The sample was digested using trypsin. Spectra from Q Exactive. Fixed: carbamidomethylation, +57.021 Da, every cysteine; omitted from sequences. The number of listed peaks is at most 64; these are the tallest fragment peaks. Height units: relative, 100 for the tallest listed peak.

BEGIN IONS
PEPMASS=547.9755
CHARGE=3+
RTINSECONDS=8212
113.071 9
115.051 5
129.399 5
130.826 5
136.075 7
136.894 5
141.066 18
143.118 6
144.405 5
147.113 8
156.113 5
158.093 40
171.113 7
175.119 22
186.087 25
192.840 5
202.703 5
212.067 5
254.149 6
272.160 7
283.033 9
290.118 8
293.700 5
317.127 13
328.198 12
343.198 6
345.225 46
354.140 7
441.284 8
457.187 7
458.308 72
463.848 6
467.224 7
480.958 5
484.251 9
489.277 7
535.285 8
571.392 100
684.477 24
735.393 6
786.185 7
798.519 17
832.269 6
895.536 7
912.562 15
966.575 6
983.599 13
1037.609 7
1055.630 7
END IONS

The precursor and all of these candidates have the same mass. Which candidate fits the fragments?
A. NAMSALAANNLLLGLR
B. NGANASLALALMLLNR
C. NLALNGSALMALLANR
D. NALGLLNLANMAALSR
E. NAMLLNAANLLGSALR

Pick A, NAMSALAANNLLLGLR. b and y ions with a match: 10 for A, 1 for B, 1 for C, 2 for D and 3 for E.

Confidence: 99%
Fragment ions: 143.118 is int(LG-CO), 158.093 is a2+, 171.113 is int(LG), 175.119 is y1+, 186.087 is b2+, 254.149 is int(SAL-H2O), 272.160 is int(SAL), 290.118 is int(AMS), 317.127 is b3+, 328.198 is y3-NH3+, 343.198 is int(SALA), 345.225 is y3+, 441.284 is y4-NH3+, 457.187 is b5-H2O+, 458.308 is y4+, 571.392 is y5+, 684.477 is y6+, 798.519 is y7+, 895.536 is y8-NH3+, 912.562 is y8+, 966.575 is y9-NH3+, 983.599 is y9+, 1037.609 is y10-NH3+